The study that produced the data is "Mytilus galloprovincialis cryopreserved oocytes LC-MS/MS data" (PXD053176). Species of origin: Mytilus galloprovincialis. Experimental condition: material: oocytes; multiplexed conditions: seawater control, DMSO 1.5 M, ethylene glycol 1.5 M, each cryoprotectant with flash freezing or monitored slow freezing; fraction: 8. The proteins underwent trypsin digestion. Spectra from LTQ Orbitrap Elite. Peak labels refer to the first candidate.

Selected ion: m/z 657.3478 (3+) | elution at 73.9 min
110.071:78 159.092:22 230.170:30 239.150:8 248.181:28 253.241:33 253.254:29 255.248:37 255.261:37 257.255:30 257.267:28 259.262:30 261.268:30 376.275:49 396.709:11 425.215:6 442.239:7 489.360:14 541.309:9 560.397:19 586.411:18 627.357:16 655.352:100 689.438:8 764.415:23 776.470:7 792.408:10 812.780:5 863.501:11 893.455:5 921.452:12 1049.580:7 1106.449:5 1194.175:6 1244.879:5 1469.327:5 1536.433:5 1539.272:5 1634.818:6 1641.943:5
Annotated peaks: imm. H (110.071), imm. W (159.092), whole tag (230.170), b2-NH3 (239.150), y1 (376.275), b7++ (396.709), b4-NH3 (425.215), b4 (442.239), y2 (489.360), b5 (541.309), y3 (560.397), a6 (627.357), b6 (655.352), y4 (689.438), a7 (764.415), y5 (776.470), b7 (792.408), y6 (863.501), a8 (893.455), b8 (921.452), y7 (1049.580)
Possible sequences:
  VRGEVNHEWSSEAIK(tmt) [0.99]
Mods: a TMT 6/10/11-plex tag on K15
Formula: C83[13C]4H137N24[15N]O27
Calculated monoisotopic mass: 1969.0220 Da
Explained intensity: 57%
Bonds covered: 11 of 14
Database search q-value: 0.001
Organism: Mytilus galloprovincialis
Order taken from the database: V1-E4